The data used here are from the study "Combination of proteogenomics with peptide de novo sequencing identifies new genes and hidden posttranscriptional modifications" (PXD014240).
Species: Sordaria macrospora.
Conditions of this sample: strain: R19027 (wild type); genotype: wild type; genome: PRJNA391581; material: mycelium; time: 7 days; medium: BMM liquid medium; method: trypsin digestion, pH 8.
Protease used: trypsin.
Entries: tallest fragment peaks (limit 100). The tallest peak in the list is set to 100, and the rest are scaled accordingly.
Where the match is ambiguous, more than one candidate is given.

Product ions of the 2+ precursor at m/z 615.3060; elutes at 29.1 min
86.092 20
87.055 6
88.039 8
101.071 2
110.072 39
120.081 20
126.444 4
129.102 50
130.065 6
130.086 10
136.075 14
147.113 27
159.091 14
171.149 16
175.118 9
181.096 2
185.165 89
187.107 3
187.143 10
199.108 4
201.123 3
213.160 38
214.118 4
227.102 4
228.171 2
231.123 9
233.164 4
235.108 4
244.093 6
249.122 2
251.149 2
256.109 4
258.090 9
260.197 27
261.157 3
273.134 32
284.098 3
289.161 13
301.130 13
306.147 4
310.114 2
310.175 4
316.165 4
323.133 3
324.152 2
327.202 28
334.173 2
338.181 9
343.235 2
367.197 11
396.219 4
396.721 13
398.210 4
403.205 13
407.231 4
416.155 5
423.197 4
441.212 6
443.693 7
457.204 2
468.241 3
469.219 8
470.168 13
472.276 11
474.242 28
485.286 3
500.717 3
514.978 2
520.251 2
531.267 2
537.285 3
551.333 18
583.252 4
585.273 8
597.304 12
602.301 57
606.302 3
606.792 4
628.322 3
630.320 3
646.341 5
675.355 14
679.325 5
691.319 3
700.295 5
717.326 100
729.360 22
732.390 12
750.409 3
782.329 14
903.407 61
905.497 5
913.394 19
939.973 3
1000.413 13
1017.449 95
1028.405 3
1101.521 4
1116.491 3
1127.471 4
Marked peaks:
y1 175.118
y3 289.161
y4 403.205
y5 474.242
y6 602.301
y7 717.326
y8 903.407
y9 1017.449
b2 213.160
b3 327.202
y6-NH3 585.273
y7-NH3 700.295
y8-NH3 2+ 443.693
y9-NH3 1000.413
y9-NH3 2+ 500.717
b3-NH3 310.175
a2 185.165
precursor-H2O 2+ 606.302
precursor-NH3 2+ 606.792
int(VN) 214.118
int(DQ) 244.093
int(NW-CO) 273.134
int(NW) 301.130
int(NWD) 416.155
immonium N 87.055
immonium D 88.039
immonium Q 101.071
immonium W 159.091
Interpretation: LVNWDQANGGR
Assignment confidence: 0.99
PTMs: none; Elemental formula: C52H80N18O17; Mass error: +2.1 ppm; Bonds covered: 8 of 10; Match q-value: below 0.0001; From protein: Glycine amidinotransferase, mitochondrial (SMACR_06919, A0A8S8ZS72); Location: 120-130; Protein's organism: Sordaria macrospora; Order taken from the database: L1-V2